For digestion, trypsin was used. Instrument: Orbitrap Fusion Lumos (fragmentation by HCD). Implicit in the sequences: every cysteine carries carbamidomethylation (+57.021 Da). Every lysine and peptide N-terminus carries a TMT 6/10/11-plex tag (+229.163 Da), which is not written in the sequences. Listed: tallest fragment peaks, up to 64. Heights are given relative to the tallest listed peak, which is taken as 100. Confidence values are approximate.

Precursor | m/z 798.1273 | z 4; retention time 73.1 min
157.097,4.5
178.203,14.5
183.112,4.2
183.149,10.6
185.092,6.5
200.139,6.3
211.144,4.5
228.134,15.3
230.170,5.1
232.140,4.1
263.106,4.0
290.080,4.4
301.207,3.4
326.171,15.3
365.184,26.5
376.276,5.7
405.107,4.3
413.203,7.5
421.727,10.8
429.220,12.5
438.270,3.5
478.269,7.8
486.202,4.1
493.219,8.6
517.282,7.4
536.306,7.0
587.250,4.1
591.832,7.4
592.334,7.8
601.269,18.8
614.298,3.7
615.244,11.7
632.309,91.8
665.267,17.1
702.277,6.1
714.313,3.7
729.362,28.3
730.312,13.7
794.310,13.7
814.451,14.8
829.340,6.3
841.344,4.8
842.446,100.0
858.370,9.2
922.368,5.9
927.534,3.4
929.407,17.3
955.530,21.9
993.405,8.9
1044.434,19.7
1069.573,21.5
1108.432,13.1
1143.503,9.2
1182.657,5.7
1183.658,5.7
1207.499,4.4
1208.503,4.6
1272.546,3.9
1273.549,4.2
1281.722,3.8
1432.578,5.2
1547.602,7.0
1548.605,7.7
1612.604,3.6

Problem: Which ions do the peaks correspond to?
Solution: int SP-CO at 157.097; int PL-CO at 183.149; int SP at 185.092; int LN-CO at 200.139; int PL at 211.144; int LN at 228.134; intact tag at 230.170; y2 at 232.140; int CE at 290.080; b1 at 301.207; int DPL at 326.171; int DCE at 405.107; int SPLD at 413.203; y4-CH4SO at 429.220; int PLLN at 438.270; int PLDC at 486.202; y4 at 493.219; b3 at 517.282; y6-CH4SO at 601.269; b4-H2O at 614.298; int PLDCE at 615.244; b4 at 632.309; y6 at 665.267; int PLDCEV at 714.313; b5 at 729.362; y7-CH4SO at 730.312; y7 at 794.310; a6 at 814.451; b6 at 842.446; y8-CH4SO at 858.370; y8 at 922.368; a7 at 927.534; y9-CH4SO at 929.407; b7 at 955.530; y9 at 993.405; y10-CH4SO at 1044.434; b8 at 1069.573; y10 at 1108.432; y11-CH4SO at 1143.503; b9 at 1182.657; b9+i at 1183.658; y11 at 1207.499; y11+i at 1208.503; y12-CH4SO at 1272.546; y12-CH4SO+i at 1273.549; b10 at 1281.722; y13-CH4SO at 1432.578; y14-CH4SO at 1547.602; y14-CH4SO+i at 1548.605

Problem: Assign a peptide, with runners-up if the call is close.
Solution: ASEDPLLNLVSPLDCEVDAQEGDNM[Oxidation]GR
Conf.: 99%